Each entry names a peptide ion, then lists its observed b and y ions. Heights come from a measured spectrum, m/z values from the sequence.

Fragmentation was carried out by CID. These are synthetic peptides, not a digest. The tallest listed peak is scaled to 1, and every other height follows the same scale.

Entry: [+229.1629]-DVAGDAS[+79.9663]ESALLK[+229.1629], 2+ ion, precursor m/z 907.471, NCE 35
345.20,0.190 b1
376.28,0.650 y1
444.27,0.110 b2
445.28,0.030 y6++
489.36,0.240 y2
515.30,0.160 b3
528.78,0.030 y7++
564.30,0.040 y8++
572.32,0.070 b4
602.44,0.150 y3
621.81,0.040 y9++
650.32,0.100 y10++
673.48,0.140 y4
685.84,0.040 y11++
687.35,0.770 b5
735.38,0.090 y12++
758.39,0.150 b6
760.51,0.260 y5
889.56,1.000 y6
925.39,0.030 b7
1054.43,0.030 b8
1056.55,0.110 y7
1127.59,0.210 y8
1141.46,0.080 b9
1212.50,0.030 b10
1242.62,0.020 y9
1299.64,0.040 y10
1325.58,0.100 b11
1370.68,0.060 y11
1438.67,0.210 b12
1469.74,0.060 y12

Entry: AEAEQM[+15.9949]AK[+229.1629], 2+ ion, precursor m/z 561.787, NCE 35
201.09,0.020 b2
272.12,0.040 b3
361.71,0.070 y4++
376.28,0.210 y1
401.17,0.050 b4
426.23,0.020 y5++
447.31,0.230 y2
461.75,0.200 y6++
526.27,0.030 y7++
529.23,1.000 b5
594.35,0.170 y3
676.26,0.050 b6
722.41,0.080 y4
747.30,0.070 b7
851.45,0.030 y5
922.49,0.010 y6

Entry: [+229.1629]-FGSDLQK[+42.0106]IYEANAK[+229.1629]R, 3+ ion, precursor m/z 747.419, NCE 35
359.23,0.010 y4++
377.24,0.090 b1
394.75,0.290 y5++
434.26,0.030 b2
459.27,0.030 y6++
521.29,0.040 b3
524.29,0.420 b7++
532.38,0.030 y2
540.80,0.110 y7++
580.83,0.050 b8++
597.35,0.100 y8++
603.41,0.030 y3
636.32,0.600 b4
662.36,0.020 b9++
682.40,0.060 y9++
717.46,0.050 y4
726.88,0.030 b10++
749.40,0.020 b5
762.40,0.010 b11++
788.49,0.140 y5
802.97,1.000 y11++
819.42,0.020 b12++
854.94,0.020 b13++
860.48,0.090 y12++
877.46,0.180 b6
904.00,0.080 y13++
917.54,0.100 y6
932.51,0.410 y14++
1033.57,0.500 b14++
1047.57,0.210 b7
1080.60,0.240 y7
1160.65,0.090 b8
1193.68,0.090 y8
1323.71,0.020 b9
1363.79,0.030 y9
1452.76,0.060 b10
1523.79,0.010 b11

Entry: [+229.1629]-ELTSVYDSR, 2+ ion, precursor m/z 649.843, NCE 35
262.15,0.530 y2
359.21,0.060 b1
472.30,0.040 b2
573.34,0.040 b3
660.38,0.040 b4
726.34,0.020 y6
759.45,0.090 b5
827.39,0.040 y7
922.51,0.060 b6
940.47,0.070 y8
1037.54,1.000 b7
1124.57,0.020 b8

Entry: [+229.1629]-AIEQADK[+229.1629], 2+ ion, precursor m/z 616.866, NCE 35
301.21,0.270 b1
376.28,1.000 y1
414.29,0.200 b2
466.77,0.020 y6++
491.30,0.130 y2
543.33,0.400 b3
562.34,0.210 y3
671.39,0.200 b4
690.40,0.260 y4
742.43,0.120 b5
819.44,0.310 y5
857.46,0.990 b6
932.53,0.290 y6

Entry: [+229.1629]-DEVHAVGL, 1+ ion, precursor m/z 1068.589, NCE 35
345.20,0.040 b1
474.24,0.120 b2
496.29,0.020 y5
573.31,0.190 b3
710.37,0.330 b4
724.40,0.030 y7
781.40,0.680 b5
880.47,1.000 b6
937.49,0.190 b7

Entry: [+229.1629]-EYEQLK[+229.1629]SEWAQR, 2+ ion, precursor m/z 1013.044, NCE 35
303.18,0.030 y2
359.21,0.280 b1
374.21,0.070 y3
522.28,0.250 b2
560.29,0.960 y4
567.32,0.050 y7++
623.86,0.200 y8++
625.36,0.100 b6++
651.32,0.610 b3
668.88,0.160 b7++
687.89,0.530 y9++
689.34,0.120 y5
733.40,0.390 b8++
752.41,0.100 y10++
776.37,0.680 y6
779.38,0.600 b4
826.44,0.420 b9++
833.94,1.000 y11++
861.96,0.510 b10++
892.46,0.300 b5
925.99,0.670 b11++
1133.63,0.580 y7
1246.71,0.400 y8
1249.72,0.520 b6
1336.75,0.150 b7
1374.77,0.470 y9
1465.79,0.790 b8
1503.81,0.210 y10
1651.87,0.150 b9
1666.88,0.310 y11
1722.91,0.140 b10
1850.97,0.370 b11

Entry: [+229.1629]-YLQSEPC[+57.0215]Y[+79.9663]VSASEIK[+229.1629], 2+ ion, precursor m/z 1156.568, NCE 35
376.28,0.090 y1
393.23,0.060 b1
489.36,0.070 y2
506.32,0.080 b2
618.40,0.030 y3
634.38,0.140 b3
705.43,0.080 y4
721.41,0.080 b4
731.85,0.020 y10++
776.47,0.030 y5
850.45,0.450 b5
863.50,0.110 y6
947.50,0.010 b6
962.57,0.040 y7
1107.53,1.000 b7
1205.60,0.020 y8
1350.56,0.030 b8
1365.63,0.040 y9
1449.63,0.050 b9
1462.69,0.410 y10
1591.73,0.020 y11
1607.70,0.020 b11
1678.76,0.080 y12
1806.82,0.010 y13
1823.78,0.020 b13
1919.90,0.030 y14
1936.86,0.050 b14

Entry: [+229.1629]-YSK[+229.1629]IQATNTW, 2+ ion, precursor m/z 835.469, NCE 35
306.14,0.010 y2
393.23,0.050 b1
480.27,0.030 b2
521.24,0.010 y4
539.84,0.280 b5++
575.36,0.190 b6++
592.27,0.020 y5
595.84,0.030 y8++
625.88,0.260 b7++
639.36,0.020 y9++
682.90,0.720 b8++
720.33,0.140 y6
733.42,1.000 b9++
837.52,0.030 b3
950.61,0.130 b4
1078.67,0.130 b5
1149.70,0.080 b6
1190.67,0.020 y8
1250.75,0.060 b7
1277.71,0.060 y9
1364.79,0.020 b8

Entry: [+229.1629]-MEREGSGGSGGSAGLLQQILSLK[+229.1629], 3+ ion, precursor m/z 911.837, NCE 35
361.21,0.021 b1
376.28,0.196 y1
460.23,0.021 b6++
488.74,0.021 b7++
489.36,0.134 y2
490.25,0.113 b2
560.77,0.031 b9++
576.39,0.330 y3
586.38,0.031 y8++
589.28,0.041 b10++
617.79,0.031 b11++
642.93,0.021 y9++
646.35,0.031 b3
661.30,0.031 b12++
671.44,0.031 y10++
689.48,0.567 y4
696.82,0.052 b13++
706.96,0.010 y11++
725.33,0.165 b14++
750.47,0.031 y12++
775.40,0.052 b4
778.98,0.021 y13++
781.88,0.206 b15++
802.56,0.258 y5
807.49,0.021 y14++
832.42,0.052 b5
838.42,0.330 b16++
851.01,0.041 y15++
879.52,1.000 y16++
902.45,0.237 b17++
919.45,0.021 b6
930.62,0.124 y6
951.55,0.041 y18++
966.48,0.567 b18++
976.47,0.052 b7
980.06,0.052 y19++
1023.02,0.567 b19++
1033.49,0.010 b8
1044.58,0.021 y20++
1058.68,0.155 y7
1079.56,0.340 b20++
1120.53,0.031 b9
1122.63,0.124 y21++
1123.08,0.217 b21++
1171.76,0.113 y8
1177.55,0.031 b10
1179.62,0.134 b22++
1187.15,0.041 y22++
1234.57,0.041 b11
1284.85,0.010 y9
1321.60,0.021 b12
1341.87,0.041 y10
1392.64,0.031 b13
1449.66,0.021 b14
1562.74,0.052 b15
1675.83,0.052 b16
1803.89,0.010 b17
1931.94,0.010 b18